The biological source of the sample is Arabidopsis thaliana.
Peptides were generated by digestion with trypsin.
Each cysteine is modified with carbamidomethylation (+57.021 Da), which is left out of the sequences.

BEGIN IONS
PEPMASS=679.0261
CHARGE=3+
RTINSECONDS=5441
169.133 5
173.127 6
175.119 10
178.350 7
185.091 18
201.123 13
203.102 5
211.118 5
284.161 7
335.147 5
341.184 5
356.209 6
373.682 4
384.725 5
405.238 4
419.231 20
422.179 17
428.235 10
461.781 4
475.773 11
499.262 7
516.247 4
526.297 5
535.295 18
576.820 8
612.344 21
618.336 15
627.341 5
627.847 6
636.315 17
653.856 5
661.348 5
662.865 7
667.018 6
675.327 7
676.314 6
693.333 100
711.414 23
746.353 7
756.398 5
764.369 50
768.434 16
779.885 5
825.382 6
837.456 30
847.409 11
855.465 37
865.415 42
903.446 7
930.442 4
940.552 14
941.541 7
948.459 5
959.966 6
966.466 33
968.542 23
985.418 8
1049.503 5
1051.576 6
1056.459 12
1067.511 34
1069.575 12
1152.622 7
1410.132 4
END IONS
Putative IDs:
- ARPSSLVGSITTTAGTLSCR: 99%
Modifications: only the fixed ones
Elemental formula: C83H147N27O30S
Share of listed intensity explained: 83%
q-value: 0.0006
Termini: one end was not made by the enzyme
What each peak is:
* 693.333 = y6
* 764.369 = y7
* 865.415 = y8
* 855.465 = b9
* 1067.511 = y10
* 966.466 = y9
* 837.456 = b9-H2O
* 968.542 = b10
* 711.414 = b7
* 612.344 = b6
* 419.231 = b9-H2O++
* 535.295 = b11++
* 185.091 = PS internal
* 422.179 = y3
* 636.315 = y5
* 768.434 = b8
* 940.552 = a10
* 201.123 = SL internal
* 475.773 = b10-H2O++
* 847.409 = y8-H2O
* 175.119 = y1
* 428.235 = b9++
* 576.820 = b12-H2O++
* 662.865 = b14-H2O++
* 675.327 = y6-H2O
* 1152.622 = b12-H2O
* 499.262 = b5
* 746.353 = y7-H2O
* 627.847 = b13-H2O++ iso1
* 356.209 = b7++
* 173.127 = SL-CO internal
* 676.314 = y6-NH3
* 1051.576 = b11-H2O
* 335.147 = y2
* 948.459 = y9-H2O
* 211.118 = b2-NH3
* 1049.503 = y10-H2O
* 203.102 = TT internal
* 627.341 = b13-H2O++
* 526.297 = b11-H2O++
* 384.725 = b8++
* 373.682 = y7-H2O++